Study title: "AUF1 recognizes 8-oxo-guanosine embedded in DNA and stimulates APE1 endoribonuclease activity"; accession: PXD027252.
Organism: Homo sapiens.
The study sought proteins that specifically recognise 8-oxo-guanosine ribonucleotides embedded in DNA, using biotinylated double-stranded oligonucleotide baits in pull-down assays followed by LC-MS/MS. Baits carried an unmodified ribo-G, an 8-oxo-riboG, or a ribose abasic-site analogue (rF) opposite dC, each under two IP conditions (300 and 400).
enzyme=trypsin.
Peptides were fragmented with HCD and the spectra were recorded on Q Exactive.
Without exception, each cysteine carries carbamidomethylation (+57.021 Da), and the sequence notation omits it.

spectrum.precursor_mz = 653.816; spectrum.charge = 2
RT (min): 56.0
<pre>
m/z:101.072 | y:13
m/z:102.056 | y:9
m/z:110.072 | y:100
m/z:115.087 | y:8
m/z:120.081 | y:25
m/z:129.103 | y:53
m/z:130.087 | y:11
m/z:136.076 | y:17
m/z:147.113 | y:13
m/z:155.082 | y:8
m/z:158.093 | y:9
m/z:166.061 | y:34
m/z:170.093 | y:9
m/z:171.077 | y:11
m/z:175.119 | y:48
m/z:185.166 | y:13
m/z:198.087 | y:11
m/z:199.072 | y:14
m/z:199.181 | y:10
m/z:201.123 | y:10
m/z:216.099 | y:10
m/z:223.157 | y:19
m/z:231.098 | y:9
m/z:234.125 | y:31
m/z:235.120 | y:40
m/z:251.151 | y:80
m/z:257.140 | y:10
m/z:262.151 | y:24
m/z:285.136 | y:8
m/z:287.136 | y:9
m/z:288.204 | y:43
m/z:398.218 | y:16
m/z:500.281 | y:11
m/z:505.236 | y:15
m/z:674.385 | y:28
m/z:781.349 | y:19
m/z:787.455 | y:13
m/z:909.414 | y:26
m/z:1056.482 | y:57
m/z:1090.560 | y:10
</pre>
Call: LHFQFEGGESR
Estimated probability: 99%
PTMs: none | Intensity explained: 53% | Backbone bonds with an ion: 6 of 10 | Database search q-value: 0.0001 | Organism: Homo sapiens | Neutral mass: 1305.617 Da | Residues whose order the peaks leave open: L1-H2, F5-E6, G7-E9
Annotated peaks: y1 at 175.119, y2 at 262.151, y5 at 505.236, y7 at 781.349, y8 at 909.414, y9 at 1056.482, b2 at 251.151, b3 at 398.218, y1-NH3 at 158.093, a2 at 223.157, int(HF-CO) at 257.140, int(HF) at 285.136, immonium Q at 101.072, immonium E at 102.056, immonium H at 110.072, immonium F at 120.081